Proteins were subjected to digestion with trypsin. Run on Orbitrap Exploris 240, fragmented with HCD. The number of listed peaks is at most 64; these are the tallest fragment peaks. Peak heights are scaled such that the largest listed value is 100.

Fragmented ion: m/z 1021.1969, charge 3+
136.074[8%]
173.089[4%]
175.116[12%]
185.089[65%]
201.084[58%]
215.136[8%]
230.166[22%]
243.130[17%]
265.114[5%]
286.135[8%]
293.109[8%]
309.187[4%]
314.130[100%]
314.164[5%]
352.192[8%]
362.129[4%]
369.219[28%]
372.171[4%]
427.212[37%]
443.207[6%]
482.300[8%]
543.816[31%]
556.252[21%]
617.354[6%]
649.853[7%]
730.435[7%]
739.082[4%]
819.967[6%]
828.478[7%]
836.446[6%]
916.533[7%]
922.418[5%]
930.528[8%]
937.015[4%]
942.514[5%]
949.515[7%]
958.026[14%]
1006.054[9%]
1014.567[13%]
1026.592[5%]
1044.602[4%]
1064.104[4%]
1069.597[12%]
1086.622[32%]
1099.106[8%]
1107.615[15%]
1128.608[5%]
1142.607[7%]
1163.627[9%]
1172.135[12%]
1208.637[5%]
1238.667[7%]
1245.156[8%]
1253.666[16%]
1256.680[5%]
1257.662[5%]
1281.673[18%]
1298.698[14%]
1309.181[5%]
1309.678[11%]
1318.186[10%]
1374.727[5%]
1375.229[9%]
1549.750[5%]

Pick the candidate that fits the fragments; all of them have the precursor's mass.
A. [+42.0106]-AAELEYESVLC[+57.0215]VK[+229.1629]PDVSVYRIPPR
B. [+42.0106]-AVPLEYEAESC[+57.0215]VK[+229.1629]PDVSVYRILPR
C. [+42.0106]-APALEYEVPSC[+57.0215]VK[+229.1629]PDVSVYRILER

A. b and y ions matched in the spectrum: 20 for A, 1 for B and 1 for C.

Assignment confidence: almost certain
Peak annotations: 136.074: immonium Y, 173.089: internal AE-28, 175.116: y1, 185.089: b2, 201.084: internal AE, 215.136: internal EL-28, 230.166: tag ion, 243.130: internal EL, 265.114: internal EY-28, 286.135: a3, 293.109: internal EY, 314.130: b3, 314.164: internal AEL, 352.192: y3-17, 369.219: y3, 372.171: internal ELE, 427.212: b4, 443.207: internal AELE, 482.300: y4, 543.816: y9^2, 556.252: b5, 617.354: internal C[+57.0215]VK[+229.1629], 649.853: y11^2, 730.435: internal LC[+57.0215]VK[+229.1629], 819.967: y12-17^2, 828.478: y12^2, 949.515: y14-17^2, 958.026: y14^2, 1006.054: y15-17^2, 1014.567: y15^2, 1064.104: y16^2, 1069.597: y9-17, 1086.622: y9, 1099.106: y17-17^2, 1107.615: y17^2, 1163.627: y18-17^2, 1172.135: y18^2, 1245.156: y19-17^2, 1253.666: y19^2, 1281.673: y11-17, 1298.698: y11, 1309.181: y20-18^2, 1309.678: y20-17^2, 1318.186: y20^2, 1374.727: y21^2, 1375.229: y21^2 iso1